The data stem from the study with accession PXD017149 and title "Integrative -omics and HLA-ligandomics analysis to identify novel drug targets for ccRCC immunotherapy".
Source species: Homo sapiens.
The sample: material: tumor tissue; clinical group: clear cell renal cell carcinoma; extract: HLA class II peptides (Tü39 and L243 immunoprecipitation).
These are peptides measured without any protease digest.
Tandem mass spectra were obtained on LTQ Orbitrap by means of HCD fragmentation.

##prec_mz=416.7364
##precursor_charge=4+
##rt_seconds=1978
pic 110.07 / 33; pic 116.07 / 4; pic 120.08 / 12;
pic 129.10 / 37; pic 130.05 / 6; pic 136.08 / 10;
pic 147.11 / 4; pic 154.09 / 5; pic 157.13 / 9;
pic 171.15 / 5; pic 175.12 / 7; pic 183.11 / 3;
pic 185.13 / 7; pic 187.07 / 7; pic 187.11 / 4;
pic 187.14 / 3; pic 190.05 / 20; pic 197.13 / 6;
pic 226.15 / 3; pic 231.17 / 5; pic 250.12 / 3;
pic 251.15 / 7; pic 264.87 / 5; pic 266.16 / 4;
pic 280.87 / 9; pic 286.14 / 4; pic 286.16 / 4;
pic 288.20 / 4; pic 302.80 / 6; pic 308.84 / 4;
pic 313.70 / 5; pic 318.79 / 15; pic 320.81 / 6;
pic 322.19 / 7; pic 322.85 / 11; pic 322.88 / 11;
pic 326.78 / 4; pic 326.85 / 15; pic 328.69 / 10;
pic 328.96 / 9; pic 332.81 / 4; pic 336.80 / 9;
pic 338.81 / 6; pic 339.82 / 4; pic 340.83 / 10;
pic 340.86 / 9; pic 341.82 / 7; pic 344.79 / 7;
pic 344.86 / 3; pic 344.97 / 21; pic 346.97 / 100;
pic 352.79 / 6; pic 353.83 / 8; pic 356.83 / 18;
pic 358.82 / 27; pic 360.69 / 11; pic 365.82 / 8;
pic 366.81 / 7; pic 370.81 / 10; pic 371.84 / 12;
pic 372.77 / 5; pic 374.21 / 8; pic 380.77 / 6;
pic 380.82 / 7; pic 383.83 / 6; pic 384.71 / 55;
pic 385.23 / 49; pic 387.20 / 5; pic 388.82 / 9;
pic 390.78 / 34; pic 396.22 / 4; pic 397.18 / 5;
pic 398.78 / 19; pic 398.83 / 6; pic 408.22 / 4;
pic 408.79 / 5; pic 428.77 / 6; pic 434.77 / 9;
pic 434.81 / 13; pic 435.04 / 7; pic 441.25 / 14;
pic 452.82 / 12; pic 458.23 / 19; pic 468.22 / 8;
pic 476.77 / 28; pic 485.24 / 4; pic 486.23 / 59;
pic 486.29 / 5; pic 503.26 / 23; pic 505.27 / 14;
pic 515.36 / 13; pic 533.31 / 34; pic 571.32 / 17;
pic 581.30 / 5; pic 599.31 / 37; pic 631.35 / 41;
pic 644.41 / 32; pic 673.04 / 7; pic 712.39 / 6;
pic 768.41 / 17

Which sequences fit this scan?
EREAILAIHKEAQR
Confidence: secure
Also possible: none found

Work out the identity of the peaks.
b4 at 486.23 | y6^2+ at 384.71 | y5 at 631.35 | b5 at 599.31 | y9^2+ at 533.31 | imm. H at 110.07 | y8^2+ at 476.77 | y4 at 503.26 | a4 at 458.23 | a5 at 571.32 | y6 at 768.41 | y7^2+ at 441.25 | b4-H2O at 468.22 | y3 at 374.21 | int. AIH at 322.19 | y1 at 175.12 | b6 at 712.39 | b5-H2O at 581.30 | a3 at 387.20 | b3-H2O at 397.18 | y4-H2O at 485.24

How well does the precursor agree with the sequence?
Theoretical m/z = 416.7364, thus error = 0.0 ppm.

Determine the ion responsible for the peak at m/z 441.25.
The peak at m/z 441.25 is assigned to y7^2+, which represents the last 7 residues (IHKEAQR), charge 2+.

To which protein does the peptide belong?
Alpha-actinin-4 (ACTN4, O43707), residues 583 to 596.